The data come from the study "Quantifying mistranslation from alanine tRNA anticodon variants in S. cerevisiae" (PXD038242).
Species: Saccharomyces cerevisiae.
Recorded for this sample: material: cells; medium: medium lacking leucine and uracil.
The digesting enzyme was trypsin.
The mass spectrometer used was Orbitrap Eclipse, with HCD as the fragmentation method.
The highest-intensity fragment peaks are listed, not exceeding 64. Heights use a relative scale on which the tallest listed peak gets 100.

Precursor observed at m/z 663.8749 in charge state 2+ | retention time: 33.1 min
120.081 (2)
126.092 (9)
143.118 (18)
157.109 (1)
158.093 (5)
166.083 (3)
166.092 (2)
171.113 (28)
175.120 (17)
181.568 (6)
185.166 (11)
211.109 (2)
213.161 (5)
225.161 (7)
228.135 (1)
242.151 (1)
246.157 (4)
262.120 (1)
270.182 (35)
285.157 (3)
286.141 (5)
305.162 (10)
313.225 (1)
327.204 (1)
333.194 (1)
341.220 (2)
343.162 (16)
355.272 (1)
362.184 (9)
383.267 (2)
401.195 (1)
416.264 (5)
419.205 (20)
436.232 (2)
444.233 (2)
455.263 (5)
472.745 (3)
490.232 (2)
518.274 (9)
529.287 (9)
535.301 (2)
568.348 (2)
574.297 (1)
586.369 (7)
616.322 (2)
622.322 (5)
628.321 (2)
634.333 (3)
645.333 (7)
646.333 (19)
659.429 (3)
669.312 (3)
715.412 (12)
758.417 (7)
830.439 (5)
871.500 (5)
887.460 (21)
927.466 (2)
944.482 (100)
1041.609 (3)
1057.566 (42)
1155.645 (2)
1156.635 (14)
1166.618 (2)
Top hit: AVVLGGDEK[+42.0106]K[+42.0106]AR
Chance of being right: 0.90
Also possible: none in contention
Chemical formula: C57H99N17O19 | Calculated mass: 1325.7303 Da | Mass error: +3.7 ppm | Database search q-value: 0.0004 | Species: Saccharomyces cerevisiae
Labelled peaks: 126.09 imm. K(ac)-NH3 | 143.12 a(2) | 157.11 y(1)-H2O | 158.09 y(1)-NH3 | 171.11 b(2) | 175.12 y(1) | 185.17 internal VL-CO | 213.16 internal VL | 228.14 internal LGG | 242.15 internal K[+42.0106]A | 246.16 y(2) | 270.18 b(3) | 313.23 internal K[+42.0106]K[+42.0106]-CO | 327.20 internal VLGG | 341.22 internal K[+42.0106]K[+42.0106] | 343.16 internal LGGD | 355.27 a(4) | 383.27 b(4) | 416.26 y(3) | 444.23 y(7)(2+) | 472.75 y(8)(2+) | 529.29 y(9)(2+) | 586.37 y(4) | 715.41 y(5) | 830.44 y(6) | 887.46 y(7) | 944.48 y(8) | 1057.57 y(9) | 1156.64 y(10)